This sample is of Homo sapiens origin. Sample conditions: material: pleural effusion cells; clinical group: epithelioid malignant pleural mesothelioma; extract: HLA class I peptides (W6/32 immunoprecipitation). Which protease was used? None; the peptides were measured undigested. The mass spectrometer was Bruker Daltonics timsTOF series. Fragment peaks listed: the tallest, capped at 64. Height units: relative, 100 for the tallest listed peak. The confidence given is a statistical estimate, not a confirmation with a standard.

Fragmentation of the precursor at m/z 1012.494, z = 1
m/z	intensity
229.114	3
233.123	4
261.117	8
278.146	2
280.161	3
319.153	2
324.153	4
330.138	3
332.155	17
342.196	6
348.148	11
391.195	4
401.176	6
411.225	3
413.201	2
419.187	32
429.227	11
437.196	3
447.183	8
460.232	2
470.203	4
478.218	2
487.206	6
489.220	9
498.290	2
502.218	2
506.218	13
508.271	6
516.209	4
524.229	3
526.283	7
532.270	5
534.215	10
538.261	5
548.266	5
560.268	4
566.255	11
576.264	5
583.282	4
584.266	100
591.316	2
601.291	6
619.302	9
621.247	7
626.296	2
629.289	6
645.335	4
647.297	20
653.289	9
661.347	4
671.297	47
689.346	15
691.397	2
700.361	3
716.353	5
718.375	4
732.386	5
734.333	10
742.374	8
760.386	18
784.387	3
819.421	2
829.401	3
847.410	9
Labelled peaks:
y3 +ASF	324.153
y4 +Y	487.206
y5 +P	584.266
y6 +S	671.297
y7 +I	784.387
b2 +DL	229.114
b3 +I	342.196
b4 +S	429.227
b5 +P	526.283
b6 +Y	689.346
b7 +A	760.386
b8 +S	847.410
y5-18	566.255
y6-18	653.289
b4-18	411.225
b5-18	508.271
b7-18	742.374
b8-18	829.401
a5	498.290
a6	661.347
a7	732.386
a8	819.421
int. PY-28	233.123
int. PY	261.117
int. SPY-18	330.138
int. PYA	332.155
int. SPY	348.148
Possible identities: {"DLISPYASF": 0.99}
Molecular formula: C48H69N9O15 | Monoisotopic mass: 1011.4913 Da | Bonds covered: 7 of 8 | Taxon: Homo sapiens | Observed mass: 1011.487 Da | Order not fixed by the main ion series: D1-L2
Likely co-fragmented peptide: SSFPTVVIY/1 at m/z 1012.53, with b4 419.187, b6 619.302, y6 691.397, b7 718.375